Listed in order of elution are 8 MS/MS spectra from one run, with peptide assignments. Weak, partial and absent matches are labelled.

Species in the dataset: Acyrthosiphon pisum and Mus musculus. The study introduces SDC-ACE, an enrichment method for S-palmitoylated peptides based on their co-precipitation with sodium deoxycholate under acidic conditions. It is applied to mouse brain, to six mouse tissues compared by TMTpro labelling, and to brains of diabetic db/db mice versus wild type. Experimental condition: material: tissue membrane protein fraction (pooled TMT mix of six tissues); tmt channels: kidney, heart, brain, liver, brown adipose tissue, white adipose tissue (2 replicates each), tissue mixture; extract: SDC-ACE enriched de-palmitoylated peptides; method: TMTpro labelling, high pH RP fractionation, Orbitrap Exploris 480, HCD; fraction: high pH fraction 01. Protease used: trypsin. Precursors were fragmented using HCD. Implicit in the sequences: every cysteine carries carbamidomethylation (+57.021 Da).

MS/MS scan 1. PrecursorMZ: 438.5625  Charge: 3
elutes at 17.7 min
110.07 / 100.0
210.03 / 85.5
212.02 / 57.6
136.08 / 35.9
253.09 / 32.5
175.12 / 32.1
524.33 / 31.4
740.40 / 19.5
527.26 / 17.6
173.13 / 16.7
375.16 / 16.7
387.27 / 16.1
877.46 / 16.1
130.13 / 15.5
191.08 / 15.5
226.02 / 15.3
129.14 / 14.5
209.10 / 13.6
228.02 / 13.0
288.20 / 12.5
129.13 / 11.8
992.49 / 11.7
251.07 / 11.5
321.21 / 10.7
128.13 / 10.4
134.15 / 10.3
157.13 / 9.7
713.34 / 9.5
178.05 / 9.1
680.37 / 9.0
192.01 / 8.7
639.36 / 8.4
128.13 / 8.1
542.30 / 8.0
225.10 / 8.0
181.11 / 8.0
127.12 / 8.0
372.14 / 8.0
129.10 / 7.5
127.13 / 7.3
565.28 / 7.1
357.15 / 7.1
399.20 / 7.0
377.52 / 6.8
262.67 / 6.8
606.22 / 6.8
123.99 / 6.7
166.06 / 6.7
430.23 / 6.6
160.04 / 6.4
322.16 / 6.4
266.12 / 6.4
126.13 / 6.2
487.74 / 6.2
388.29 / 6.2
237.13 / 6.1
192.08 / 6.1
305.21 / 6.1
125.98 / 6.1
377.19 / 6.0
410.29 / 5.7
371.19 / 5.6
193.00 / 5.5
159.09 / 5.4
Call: IAHDHTDHVIR (99%)
Formula: C56H88N20O17
Error: +1.5 ppm
Source protein: Cytochrome P450 4B1 (Cyp4b1, Q64462)
Precursor neutral mass: 1312.666 Da
Order taken from the database: I1-A2
Peaks accounted for: immonium H 110.07; a2 157.13; y1 175.12; y4++ 262.67; y2 288.20; y9+++ 377.19; y9+++ iso1 377.52; y3 387.27; y7-H2O++ 430.23; y8-H2O++ 487.74; y4 524.33; y9++ 565.28; y5 639.36; y6 740.40; y7 877.46; y8 992.49

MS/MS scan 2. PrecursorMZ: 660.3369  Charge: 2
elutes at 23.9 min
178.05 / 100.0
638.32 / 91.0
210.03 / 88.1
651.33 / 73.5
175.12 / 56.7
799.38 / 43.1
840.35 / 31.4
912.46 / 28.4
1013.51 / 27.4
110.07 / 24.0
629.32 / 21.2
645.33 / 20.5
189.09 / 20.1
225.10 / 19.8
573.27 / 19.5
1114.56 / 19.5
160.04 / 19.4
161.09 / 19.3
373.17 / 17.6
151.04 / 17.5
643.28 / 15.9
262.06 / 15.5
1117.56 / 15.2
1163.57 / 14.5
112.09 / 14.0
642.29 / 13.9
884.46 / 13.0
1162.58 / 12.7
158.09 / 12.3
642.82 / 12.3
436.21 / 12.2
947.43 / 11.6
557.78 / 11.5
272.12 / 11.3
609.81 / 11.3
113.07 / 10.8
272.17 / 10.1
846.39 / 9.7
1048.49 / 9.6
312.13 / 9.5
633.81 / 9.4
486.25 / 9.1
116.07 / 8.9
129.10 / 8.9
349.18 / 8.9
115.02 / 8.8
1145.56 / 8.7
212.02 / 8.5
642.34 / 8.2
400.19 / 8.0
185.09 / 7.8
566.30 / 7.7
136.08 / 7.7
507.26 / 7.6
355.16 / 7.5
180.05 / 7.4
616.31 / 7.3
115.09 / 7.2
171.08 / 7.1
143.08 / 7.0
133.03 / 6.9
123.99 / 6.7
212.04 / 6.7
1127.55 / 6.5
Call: TSTTIRSHSSSR (99%)
Formula: C51H90N20O21
Error: +0.2 ppm
Precursor neutral mass: 1318.659 Da
Order taken from the database: T3-S7
Peaks accounted for: immonium H 110.07; immonium R-NH3 112.09; y1-NH3 158.09; a2 161.09; b2-H2O 171.08; y1 175.12; b2 189.09; internal SH 225.10; b3-H2O 272.12; internal SHS 312.13; y3 349.18; b4-H2O 373.17; y7-NH3++ 400.19; y4 436.21; b9++ 486.25; y9-NH3++ 507.26; y10-NH3++ 557.78; y10++ 566.30; y5 573.27; y11++ 609.81; y6-H2O 642.29; y6-NH3 643.28; p-H2O++ 651.33; y7-NH3 799.38; b8 884.46; y8-NH3 912.46; y9-NH3 1013.51; y10-NH3 1114.56; a11 1117.56; b11-H2O 1127.55; b11 1145.56

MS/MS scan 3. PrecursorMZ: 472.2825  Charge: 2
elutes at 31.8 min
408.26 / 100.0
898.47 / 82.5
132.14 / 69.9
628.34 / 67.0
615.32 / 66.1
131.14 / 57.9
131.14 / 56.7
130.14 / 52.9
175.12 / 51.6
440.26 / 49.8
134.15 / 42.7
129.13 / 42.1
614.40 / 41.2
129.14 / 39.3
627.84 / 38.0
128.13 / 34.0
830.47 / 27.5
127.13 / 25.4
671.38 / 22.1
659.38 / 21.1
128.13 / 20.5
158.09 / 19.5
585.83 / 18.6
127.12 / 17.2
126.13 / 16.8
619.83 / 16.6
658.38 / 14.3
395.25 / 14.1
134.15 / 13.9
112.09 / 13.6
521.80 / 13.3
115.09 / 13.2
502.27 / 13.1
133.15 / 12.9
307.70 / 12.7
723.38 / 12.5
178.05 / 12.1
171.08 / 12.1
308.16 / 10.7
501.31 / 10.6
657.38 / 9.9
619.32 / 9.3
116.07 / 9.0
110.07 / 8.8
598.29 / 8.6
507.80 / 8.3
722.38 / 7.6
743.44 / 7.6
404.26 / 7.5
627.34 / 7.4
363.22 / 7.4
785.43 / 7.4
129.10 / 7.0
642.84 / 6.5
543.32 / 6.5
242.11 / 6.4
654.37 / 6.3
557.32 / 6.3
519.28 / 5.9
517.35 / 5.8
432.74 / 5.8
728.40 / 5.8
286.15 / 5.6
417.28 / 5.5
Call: ISEPLKTR (90%)
Formula: C41H74N12O13
Error: +0.7 ppm
Source protein: Hexokinase-1 (Hk1, P17710)
Precursor neutral mass: 942.550 Da
Order taken from the database: K6-T7
Peaks accounted for: immonium R-NH3 112.09; y1-NH3 158.09; y1 175.12; y5++ 307.70; y6-H2O++ 363.22; y3 404.26; y4 517.35; y5 614.40; y6 743.44; y7 830.47

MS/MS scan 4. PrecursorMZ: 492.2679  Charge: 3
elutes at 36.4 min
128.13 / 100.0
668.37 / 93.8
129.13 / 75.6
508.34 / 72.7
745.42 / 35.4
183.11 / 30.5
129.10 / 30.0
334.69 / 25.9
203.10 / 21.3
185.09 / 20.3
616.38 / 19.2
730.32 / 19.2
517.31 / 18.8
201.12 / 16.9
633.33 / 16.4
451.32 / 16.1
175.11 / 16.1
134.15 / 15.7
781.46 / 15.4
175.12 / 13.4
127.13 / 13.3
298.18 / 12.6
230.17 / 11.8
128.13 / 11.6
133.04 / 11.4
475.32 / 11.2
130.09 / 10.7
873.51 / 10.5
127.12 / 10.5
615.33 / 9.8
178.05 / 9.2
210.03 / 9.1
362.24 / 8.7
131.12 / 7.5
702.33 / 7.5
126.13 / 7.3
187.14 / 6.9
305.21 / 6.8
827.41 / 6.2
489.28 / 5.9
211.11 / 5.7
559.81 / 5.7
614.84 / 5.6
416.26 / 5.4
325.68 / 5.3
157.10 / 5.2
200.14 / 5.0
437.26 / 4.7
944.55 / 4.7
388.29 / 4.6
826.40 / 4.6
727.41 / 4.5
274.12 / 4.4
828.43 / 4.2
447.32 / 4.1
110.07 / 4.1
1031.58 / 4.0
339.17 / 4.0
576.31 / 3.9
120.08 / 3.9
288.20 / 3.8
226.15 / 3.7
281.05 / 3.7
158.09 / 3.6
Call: EVQSSAKEVTQLR (99%)
Formula: C61H107N19O23
Error: +2.1 ppm
Source protein: Keratin, type I cytoskeletal 9 (KRT9, P35527)
Precursor neutral mass: 1473.782 Da
Order taken from the database: E1-Q3
Peaks accounted for: y1-NH3 158.09; y1 175.12; a2 201.12; b2-H2O 211.11; y2 288.20; b3-H2O 339.17; y3 416.26; y7++ 437.26; y4 517.31; y10++ 559.81; y11-H2O++ 614.84; y11-NH3++ 615.33; y5 616.38; y6-H2O 727.41; y6 745.42; y7 873.51; y8 944.55; y9 1031.58

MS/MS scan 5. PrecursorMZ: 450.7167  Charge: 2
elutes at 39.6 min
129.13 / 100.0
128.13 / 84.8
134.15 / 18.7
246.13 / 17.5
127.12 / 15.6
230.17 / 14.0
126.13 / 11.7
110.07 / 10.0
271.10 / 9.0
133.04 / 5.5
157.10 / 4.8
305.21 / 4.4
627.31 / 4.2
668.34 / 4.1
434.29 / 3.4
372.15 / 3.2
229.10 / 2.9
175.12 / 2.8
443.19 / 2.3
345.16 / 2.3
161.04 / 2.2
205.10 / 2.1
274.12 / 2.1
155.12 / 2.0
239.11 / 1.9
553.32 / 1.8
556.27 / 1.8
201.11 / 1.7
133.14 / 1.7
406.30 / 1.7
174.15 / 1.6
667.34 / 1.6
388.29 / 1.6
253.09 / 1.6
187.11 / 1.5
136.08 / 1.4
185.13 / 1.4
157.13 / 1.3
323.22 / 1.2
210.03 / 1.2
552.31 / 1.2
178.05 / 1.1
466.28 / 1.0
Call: CLALATHD (90%)
Formula: C37H61N11O13S
Error: +1.9 ppm
Source protein: Sarcoplasmic/endoplasmic reticulum calcium ATPase 2 (Atp2a2, O55143)
Precursor neutral mass: 899.419 Da
Order taken from the database: C1-L2, H7-D8
Peaks accounted for: immonium H 110.07; a1 133.04; a2 246.13; y2-H2O 253.09; y2 271.10; b2 274.12; b3 345.16; y3 372.15; y4 443.19; y5 556.27; y6 627.31

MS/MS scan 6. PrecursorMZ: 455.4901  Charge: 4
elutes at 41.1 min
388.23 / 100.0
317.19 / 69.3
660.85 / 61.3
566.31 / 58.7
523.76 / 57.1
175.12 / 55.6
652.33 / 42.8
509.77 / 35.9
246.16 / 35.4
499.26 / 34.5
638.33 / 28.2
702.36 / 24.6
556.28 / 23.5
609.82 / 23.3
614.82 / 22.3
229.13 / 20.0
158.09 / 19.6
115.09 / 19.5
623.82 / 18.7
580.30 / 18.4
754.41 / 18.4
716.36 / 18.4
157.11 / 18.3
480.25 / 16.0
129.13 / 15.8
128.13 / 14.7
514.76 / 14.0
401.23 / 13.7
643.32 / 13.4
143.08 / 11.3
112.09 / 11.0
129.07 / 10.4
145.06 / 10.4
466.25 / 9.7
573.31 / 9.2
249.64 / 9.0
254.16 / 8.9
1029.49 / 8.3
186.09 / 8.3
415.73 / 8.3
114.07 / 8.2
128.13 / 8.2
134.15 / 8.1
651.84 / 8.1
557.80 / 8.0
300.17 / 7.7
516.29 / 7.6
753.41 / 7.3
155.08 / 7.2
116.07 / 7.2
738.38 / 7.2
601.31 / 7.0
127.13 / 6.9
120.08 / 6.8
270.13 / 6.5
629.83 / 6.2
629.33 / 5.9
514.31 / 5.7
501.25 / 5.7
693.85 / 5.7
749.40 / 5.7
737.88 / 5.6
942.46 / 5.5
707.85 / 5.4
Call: RPFLCRESLSGQAAAR (99%)
Formula: C76H127N27O23S
Error: -0.3 ppm
Source protein: Cytochrome b-c1 complex subunit Rieske, mitochondrial (Uqcrfs1, Q9CR68)
Precursor neutral mass: 1817.931 Da
Order taken from the database: R1-P2, C5-R6
Peaks accounted for: immonium R-NH3 112.09; internal AA-CO 115.09; immonium F 120.08; internal AA 143.08; internal SG 145.06; y1-H2O 157.11; y1-NH3 158.09; y1 175.12; internal GQ 186.09; y2-NH3 229.13; y2 246.16; b2 254.16; y3-NH3 300.17; y3 317.19; y4 388.23; b3 401.23; b6++ 415.73; b7++ 480.25; y5-NH3 499.26; b4 514.31; b8-H2O++ 514.76; y5 516.29; b8++ 523.76; y6-NH3 556.28; y6 573.31; b9++ 580.30; b10-H2O++ 614.82; b10++ 623.82; y7-NH3 643.32; b11++ 652.33; b12-NH3++ 707.85; b12++ 716.36; b7-NH3 942.46; b8-NH3 1029.49

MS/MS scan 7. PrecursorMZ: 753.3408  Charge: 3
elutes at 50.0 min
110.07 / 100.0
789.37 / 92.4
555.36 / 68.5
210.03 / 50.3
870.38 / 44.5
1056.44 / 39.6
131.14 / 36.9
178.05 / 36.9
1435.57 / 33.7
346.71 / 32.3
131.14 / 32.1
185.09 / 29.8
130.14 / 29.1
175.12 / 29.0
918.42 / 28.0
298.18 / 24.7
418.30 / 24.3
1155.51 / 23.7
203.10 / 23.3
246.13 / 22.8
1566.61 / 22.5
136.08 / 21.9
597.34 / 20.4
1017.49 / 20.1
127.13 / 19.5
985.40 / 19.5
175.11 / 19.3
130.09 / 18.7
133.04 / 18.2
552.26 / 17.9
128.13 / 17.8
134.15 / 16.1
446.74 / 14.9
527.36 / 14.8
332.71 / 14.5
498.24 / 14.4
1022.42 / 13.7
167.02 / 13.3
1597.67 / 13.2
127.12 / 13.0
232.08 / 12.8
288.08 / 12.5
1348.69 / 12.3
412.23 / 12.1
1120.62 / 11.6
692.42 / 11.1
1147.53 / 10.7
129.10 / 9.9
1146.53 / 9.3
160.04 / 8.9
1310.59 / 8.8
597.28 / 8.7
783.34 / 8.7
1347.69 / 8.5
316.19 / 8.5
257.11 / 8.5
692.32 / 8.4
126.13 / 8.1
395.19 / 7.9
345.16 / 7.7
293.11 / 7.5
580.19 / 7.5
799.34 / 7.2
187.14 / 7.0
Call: TTLACLN[+0.9840]GDYEVEPGHGHER with an M+2 precursor (90%)
Formula: C94H142N28O35S
Source protein: Adenylate cyclase type 1 (Adcy1, O88444)
Precursor neutral mass: 2257.001 Da (M+2 peak)
Order taken from the database: A4-Y10, G15-H16, G17-E19
Peaks accounted for: immonium H 110.07; immonium C(cam) 133.04; immonium Y 136.08; a2 175.11; y1 175.12; b2-H2O 185.09; b2 203.10; internal N[+0.9840]GD 288.08; b3-H2O 298.18; b3 316.19; internal LAC 345.16; y7++ 395.19; y4 498.24; y6 692.32; y7 789.37; y8 918.42; y9 1017.49; y10 1146.53; y10 iso1 1147.53

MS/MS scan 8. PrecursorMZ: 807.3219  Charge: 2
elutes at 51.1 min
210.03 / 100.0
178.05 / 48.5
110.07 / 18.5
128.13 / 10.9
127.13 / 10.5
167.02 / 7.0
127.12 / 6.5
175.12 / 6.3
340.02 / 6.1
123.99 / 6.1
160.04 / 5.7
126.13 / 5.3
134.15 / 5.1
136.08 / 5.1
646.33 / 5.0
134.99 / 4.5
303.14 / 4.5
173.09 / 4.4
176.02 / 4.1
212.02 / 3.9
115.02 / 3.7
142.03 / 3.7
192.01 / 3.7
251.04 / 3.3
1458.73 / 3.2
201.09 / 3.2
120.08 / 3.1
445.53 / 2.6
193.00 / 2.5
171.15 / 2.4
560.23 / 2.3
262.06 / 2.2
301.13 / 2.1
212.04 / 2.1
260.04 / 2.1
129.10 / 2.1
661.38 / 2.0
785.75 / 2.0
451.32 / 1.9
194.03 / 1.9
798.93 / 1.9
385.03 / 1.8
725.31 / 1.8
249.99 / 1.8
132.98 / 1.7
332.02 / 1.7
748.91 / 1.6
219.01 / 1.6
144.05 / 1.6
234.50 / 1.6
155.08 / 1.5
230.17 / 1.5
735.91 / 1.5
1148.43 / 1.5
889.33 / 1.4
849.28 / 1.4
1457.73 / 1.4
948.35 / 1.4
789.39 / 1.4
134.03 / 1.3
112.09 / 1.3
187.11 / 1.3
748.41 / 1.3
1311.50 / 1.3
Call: AEDSGEYHCVYHF (25%)
Precursor neutral mass: 1612.629 Da
Peaks accounted for: immonium H 110.07; immonium F 120.08; immonium Y 136.08; a2 173.09; b2 201.09; y2 303.14; y5 725.31; b8 889.33; b10 1148.43; b11 1311.50